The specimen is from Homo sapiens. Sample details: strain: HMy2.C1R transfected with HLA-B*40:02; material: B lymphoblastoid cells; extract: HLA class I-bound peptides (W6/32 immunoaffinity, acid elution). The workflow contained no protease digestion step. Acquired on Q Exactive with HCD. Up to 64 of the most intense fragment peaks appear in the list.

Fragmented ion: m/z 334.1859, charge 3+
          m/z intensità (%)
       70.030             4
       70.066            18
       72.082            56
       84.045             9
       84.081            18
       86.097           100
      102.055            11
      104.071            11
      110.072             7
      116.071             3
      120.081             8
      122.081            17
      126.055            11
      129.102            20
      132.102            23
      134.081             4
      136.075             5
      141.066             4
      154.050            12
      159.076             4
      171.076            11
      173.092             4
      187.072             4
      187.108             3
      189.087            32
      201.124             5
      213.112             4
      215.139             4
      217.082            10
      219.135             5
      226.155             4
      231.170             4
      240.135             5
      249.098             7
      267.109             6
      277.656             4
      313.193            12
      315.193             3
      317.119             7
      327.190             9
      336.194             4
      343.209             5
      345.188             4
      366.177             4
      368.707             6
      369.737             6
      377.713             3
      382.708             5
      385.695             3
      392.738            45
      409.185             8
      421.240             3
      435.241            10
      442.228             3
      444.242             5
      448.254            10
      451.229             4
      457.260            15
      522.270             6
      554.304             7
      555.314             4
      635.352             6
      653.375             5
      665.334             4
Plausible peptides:
#1 HELVFGVSL - 60%
#2 TDGPRKDLV - 5%
#3 something else - 35%
The fragments do not clearly separate these candidates.
Measured neutral mass: 999.536 Da
Ions assigned, taking the likeliest candidate: {"immonium V": 72.082, "immonium E-H2O": 84.045, "immonium L/I": 86.097, "immonium E": 102.055, "immonium H": 110.072, "immonium F": 120.081, "y1": 132.102, "y2-H2O": 201.124, "y2": 219.135, "b4++": 240.135, "b2-H2O": 249.098, "b2": 267.109, "b7-H2O++": 382.708, "b6-H2O": 665.334}